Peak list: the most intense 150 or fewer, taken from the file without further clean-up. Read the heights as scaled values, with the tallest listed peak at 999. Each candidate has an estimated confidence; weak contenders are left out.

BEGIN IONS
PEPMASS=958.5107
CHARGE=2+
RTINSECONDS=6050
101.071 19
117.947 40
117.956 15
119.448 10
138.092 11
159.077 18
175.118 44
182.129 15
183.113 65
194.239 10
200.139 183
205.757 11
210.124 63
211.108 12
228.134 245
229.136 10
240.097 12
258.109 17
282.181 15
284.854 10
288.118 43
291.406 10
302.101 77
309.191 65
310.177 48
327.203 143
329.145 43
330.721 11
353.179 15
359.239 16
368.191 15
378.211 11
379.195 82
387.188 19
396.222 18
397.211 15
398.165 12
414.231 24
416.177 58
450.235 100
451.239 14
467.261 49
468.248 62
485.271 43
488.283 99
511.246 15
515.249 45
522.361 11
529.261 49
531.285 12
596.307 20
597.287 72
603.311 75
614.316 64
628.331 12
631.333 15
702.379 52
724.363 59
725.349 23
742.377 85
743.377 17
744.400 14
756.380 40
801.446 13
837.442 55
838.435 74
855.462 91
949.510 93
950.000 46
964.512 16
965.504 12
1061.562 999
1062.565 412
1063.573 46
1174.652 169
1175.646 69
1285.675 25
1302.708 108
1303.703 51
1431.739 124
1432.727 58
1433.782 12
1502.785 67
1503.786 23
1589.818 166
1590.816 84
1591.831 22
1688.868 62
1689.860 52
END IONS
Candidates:
1) QVVSAEQIPYVVDEAIR, probability 99%
Cleavages seen: 14 of 16
Protein match: Pyruvate oxidase (BSQ49_08970, A0A3S6QQI6)
Precursor neutral mass: 1915.007 Da
Peaks accounted for:
1061.562,y9+
1062.565,y9+ isotope
228.134,b2+
200.139,a2+
1174.652,y10+
1589.818,y14+
327.203,b3+
1431.739,y12+
1302.708,y11+
488.283,y4+
949.510,precursor-H2O++
855.462,b8+
742.377,b7+
1590.816,y14+ isotope
603.311,y5+
838.435,b8-NH3+
597.287,b6-NH3+
1175.646,y10+ isotope
1502.785,y13+
309.191,b3-H2O+
614.316,b6+
210.124,b2-H2O+
468.248,b5-NH3+
1688.868,y15+
724.363,b7-H2O+
416.177,int SAEQ
837.442,b8-H2O+
702.379,y6+
1689.860,y15+ isotope
1303.703,y11+ isotope
467.261,b5-H2O+
310.177,b3-NH3+
1063.573,y9+ 2nd isotope
950.000,precursor-NH3++
175.118,y1+
485.271,b5+
288.118,int SAE
329.145,int AEQ
1285.675,y11-NH3+
414.231,b4+
1503.786,y13+ isotope
725.349,b7-NH3+
1591.831,y14+ 2nd isotope
596.307,b6-H2O+
101.071,a1+
387.188,int VSAE
396.222,b4-H2O+
159.077,int SA
743.377,b7+ isotope
258.109,int EQ
964.512,y8+
359.239,y3+
397.211,b4-NH3+
801.446,y7+
211.108,b2-NH3+
531.285,y9++
240.097,int EQ-H2O
229.136,b2+ isotope

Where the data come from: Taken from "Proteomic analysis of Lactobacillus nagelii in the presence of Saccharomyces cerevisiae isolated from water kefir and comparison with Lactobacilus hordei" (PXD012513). Cultures TCA-precipitated, acetone washed, urea lysis with glass-bead disruption, DTT reduction, chloroacetamide alkylation, trypsin digestion, C18 desalting; nanoLC C18 120 min gradient on Q Exactive HF, data-dependent HCD, label-free. Experimental condition: organism: Liquorilactobacillus hordei; strain: TMW 1.1822; material: whole culture cells; treatment: none (single culture); time: 10 hour; medium: water kefir medium. Enzyme used for proteolysis: trypsin. Note that the data were acquired on Q Exactive HF with HCD fragmentation.